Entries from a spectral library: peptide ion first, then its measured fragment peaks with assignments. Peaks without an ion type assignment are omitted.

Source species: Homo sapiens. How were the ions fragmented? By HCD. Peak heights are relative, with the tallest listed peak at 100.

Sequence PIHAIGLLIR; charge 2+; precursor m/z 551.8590
-----
110.072 ... 49 immonium H
175.119 ... 20 y_1+
181.109 ... 7 int(HA-CO)
183.149 ... 33 a_2+
209.104 ... 29 int(HA)
211.144 ... 12 b_2+
251.150 ... 10 int(IH)
322.186 ... 9 int(IHA)
348.203 ... 19 b_3+
419.238 ... 10 b_4+
446.790 ... 100 y_8++
571.393 ... 43 y_5+
684.477 ... 64 y_6+
755.513 ... 94 y_7+
892.574 ... 43 y_8+
-----
Chance of being right: 99%

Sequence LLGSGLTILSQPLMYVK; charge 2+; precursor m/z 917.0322
-----
147.113 ... 23 y_1+
183.149 ... 12 int(PL-CO)
199.181 ... 56 a_2+
211.144 ... 14 int(PL)
227.175 ... 31 b_2+
246.181 ... 17 y_2+
258.145 ... 12 int(LGS)
284.197 ... 24 b_3+
315.166 ... 22 int(LGSG)
342.184 ... 22 int(PLM)
400.255 ... 25 a_5+
409.244 ... 31 y_3+
410.240 ... 12 b_5-H2O+
428.249 ... 18 b_5+
505.248 ... 28 int(PLMY)
540.286 ... 17 y_4+
604.316 ... 16 int(PLMYV)
624.371 ... 24 b_7-H2O+
642.382 ... 12 b_7+
750.422 ... 100 y_6+
861.455 ... 13 y_7-NH3+
965.514 ... 49 y_8+
1078.596 ... 57 y_9+
1191.679 ... 30 y_10+
1292.731 ... 40 y_11+
1462.835 ... 12 y_13+
1606.889 ... 12 y_15+
-----
Chance of being right: 99%

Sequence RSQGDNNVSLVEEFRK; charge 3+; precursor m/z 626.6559
-----
120.081 ... 10 immonium F
129.103 ... 24 y_1-H2O+
130.087 ... 8 y_1-NH3+
147.113 ... 20 y_1+
173.129 ... 10 int(SL-CO)
201.125 ... 18 int(SL)
216.098 ... 26 int(SQ)
244.141 ... 9 b_2+
372.198 ... 10 b_3+
450.285 ... 9 y_3+
544.249 ... 26 b_5+
579.325 ... 19 y_4+
658.292 ... 29 b_6+
708.369 ... 45 y_5+
744.336 ... 10 a_7+
772.336 ... 100 b_7+
807.442 ... 50 y_6+
920.527 ... 19 y_7+
940.420 ... 8 b_9-H2O+
958.428 ... 9 b_9+
1007.553 ... 50 y_8+
-----
Chance of being right: 99%